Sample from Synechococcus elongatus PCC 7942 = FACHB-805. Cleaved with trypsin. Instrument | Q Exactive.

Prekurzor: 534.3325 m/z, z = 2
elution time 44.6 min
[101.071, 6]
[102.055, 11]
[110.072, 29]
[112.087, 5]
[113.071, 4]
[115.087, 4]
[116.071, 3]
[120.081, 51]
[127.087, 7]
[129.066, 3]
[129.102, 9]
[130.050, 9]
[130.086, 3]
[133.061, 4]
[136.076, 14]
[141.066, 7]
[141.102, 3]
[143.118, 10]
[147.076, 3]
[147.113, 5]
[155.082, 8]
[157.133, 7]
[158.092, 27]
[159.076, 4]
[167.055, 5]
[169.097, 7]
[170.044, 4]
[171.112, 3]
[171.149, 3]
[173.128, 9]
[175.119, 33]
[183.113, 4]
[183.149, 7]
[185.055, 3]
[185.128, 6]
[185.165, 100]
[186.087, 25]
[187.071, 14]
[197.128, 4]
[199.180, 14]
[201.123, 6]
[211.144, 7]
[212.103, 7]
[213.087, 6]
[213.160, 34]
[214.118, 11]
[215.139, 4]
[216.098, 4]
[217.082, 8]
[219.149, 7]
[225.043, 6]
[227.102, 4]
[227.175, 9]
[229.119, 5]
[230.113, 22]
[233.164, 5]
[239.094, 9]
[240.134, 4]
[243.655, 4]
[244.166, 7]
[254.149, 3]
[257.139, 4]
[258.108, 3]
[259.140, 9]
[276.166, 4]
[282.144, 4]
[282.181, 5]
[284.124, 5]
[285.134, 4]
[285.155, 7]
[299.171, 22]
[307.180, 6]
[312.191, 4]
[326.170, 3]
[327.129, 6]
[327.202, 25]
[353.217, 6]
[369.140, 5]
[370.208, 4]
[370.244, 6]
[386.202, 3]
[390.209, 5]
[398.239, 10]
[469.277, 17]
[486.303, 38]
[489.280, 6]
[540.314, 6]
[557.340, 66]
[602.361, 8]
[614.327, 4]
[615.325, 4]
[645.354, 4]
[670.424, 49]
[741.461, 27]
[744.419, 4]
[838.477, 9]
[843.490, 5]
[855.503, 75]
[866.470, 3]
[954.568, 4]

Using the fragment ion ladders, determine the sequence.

With m/z 534.3325 and charge 2+, the precursor has a neutral mass of 1066.650 Da.

The y ions, taken from the C-terminus, build up from water plus a proton (19.018):
y1 175.119: +156.101 = R
y2 276.166: +101.047 = T
y4 486.303: +210.137 = maybe L/I + P; order not shown
y5 557.340: +71.037 = A
y6 670.424: +113.084 = L/I
y7 741.461: +71.037 = A
y8 855.503: +114.042 = N
y9 954.568: +99.065 = V
From the end of the y ladder to the whole peptide (MH+): 113.09 = L/I

b ladder, starting at 1.007 for a proton, read from the N-terminus:
b2 213.160: +212.153 = maybe L/I + V; order not shown
b3 327.202: +114.042 = N
b4 398.239: +71.037 = A

What the steps support is LVNALA[210.137]TR; they leave the rest open. L = Leu or Ile.

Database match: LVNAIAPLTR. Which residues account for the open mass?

210.137 = PL (calculated 210.137)
Peptide mass: 1066.650 Da (calculated).

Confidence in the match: 0.99
Fragment annotation:
112.09  imm R-NH3
141.10  internal AP-CO
157.13  internal AI-CO
158.09  y1-NH3
169.10  internal AP
175.12  y1
183.15  internal PL-CO
185.13  internal AI
185.17  a2
186.09  internal NA
197.13  internal LT-H2O
211.14  internal PL
213.16  b2
214.12  internal VN
215.14  internal LT
259.14  y2-NH3
276.17  y2
282.18  internal IAP
285.16  internal VNA
299.17  internal NAI
312.19  internal PLT
327.20  b3
353.22  internal AIAP
370.21  internal NAIA
370.24  a4
398.24  b4
469.28  y4-NH3
486.30  y4
540.31  y5-NH3
557.34  y5
670.42  y6
741.46  y7
838.48  y8-NH3
855.50  y8
954.57  y9